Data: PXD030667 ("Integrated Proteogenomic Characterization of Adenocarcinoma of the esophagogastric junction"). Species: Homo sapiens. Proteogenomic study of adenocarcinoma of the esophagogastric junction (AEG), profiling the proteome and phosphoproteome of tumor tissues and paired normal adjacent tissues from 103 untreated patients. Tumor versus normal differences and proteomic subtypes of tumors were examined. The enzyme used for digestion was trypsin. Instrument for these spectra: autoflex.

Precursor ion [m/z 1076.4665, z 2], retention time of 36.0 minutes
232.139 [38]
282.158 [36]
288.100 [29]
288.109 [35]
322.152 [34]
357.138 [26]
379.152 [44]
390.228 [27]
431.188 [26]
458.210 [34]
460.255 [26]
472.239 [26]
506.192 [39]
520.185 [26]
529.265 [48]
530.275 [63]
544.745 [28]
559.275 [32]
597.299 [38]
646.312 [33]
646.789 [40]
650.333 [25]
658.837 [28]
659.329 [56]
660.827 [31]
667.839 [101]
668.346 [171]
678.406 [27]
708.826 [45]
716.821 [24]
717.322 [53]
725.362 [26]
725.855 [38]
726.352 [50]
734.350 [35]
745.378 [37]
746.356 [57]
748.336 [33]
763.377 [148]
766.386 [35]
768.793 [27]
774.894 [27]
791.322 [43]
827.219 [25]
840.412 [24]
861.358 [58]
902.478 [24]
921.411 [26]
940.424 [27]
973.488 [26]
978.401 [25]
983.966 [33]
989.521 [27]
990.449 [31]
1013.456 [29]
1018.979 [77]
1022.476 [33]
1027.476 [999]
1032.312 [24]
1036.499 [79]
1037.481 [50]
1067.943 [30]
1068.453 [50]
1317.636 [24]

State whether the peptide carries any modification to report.
Yes. Present: phosphorylation on S16.

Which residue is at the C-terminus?
R, arginine.

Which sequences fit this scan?
1. SSMAEVDAAMAARPHS(+79.97)IDGR 0.99

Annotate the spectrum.
232.14	y2
460.26	y4
861.36	y7
716.82	y13 2+
506.19	b5
791.32	b8
529.27	y5-H3PO4
763.38	y7-H3PO4
667.84	y13-H3PO4 2+
725.36	y14-H3PO4 2+
774.89	y15-H3PO4 2+
983.97	y19-H3PO4 2+
288.10	b3-H2O
940.42	b19-H3PO4 2+
1027.48	prec-H3PO4 2+
1067.94	prec-NH3 2+
1068.45	prec-NH3 2+ isotope

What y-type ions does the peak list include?
y2, y4, y7 and y13.

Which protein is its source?
Heterogeneous nuclear ribonucleoproteins A2/B1 (HNRNPA2B1, P22626), residues 70 to 89.

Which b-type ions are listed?
b5 and b8.